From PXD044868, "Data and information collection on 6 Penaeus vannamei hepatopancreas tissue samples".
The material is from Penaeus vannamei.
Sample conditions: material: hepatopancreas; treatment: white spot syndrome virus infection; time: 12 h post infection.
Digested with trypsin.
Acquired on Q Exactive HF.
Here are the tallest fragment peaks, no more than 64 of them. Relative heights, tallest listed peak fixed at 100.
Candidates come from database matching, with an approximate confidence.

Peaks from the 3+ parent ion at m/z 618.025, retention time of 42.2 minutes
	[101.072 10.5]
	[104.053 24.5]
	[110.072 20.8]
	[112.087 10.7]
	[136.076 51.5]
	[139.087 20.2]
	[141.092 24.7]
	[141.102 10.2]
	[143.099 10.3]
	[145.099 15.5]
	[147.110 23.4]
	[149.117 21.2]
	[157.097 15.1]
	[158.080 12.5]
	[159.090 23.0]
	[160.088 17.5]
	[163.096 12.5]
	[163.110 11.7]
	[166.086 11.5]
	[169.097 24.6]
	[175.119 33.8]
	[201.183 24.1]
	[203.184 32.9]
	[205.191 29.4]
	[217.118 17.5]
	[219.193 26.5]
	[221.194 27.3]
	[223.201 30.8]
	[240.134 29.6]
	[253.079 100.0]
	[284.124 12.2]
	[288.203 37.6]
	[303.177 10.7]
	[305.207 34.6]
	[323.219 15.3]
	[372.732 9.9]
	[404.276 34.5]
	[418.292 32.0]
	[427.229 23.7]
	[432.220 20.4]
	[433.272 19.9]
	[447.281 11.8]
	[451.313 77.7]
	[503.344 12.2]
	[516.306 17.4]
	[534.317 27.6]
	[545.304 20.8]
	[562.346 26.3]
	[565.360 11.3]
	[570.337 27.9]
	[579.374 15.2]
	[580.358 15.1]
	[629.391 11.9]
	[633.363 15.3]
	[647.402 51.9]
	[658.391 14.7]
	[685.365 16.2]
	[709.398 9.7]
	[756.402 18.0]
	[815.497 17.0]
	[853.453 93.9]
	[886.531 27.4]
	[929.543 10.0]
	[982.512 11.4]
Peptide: (itraq8)-QTLPAALPADLQGPR
Est. probability: 99%
Mods: an iTRAQ 8-plex tag on the N-terminus | Formula: C75[13C]7H138N23[15N]O24 | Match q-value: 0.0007 | Protein: BigPEN (BigPEN, A0A6M4DU43) | Protein positions: 212-226 | Precursor neutral mass: 1851.053 Da
Peak labels:
175.119  y1
570.337  y5
685.365  y6
756.402  y7
853.453  y8
427.229  y8^2
433.272  b1
534.317  b2
647.402  b3
815.497  b5
886.531  b6
516.306  b2-H2O
629.391  b3-H2O
240.134  PAA internal
284.124  PAD internal
101.072  Imm-Q
112.087  Imm-R-NH3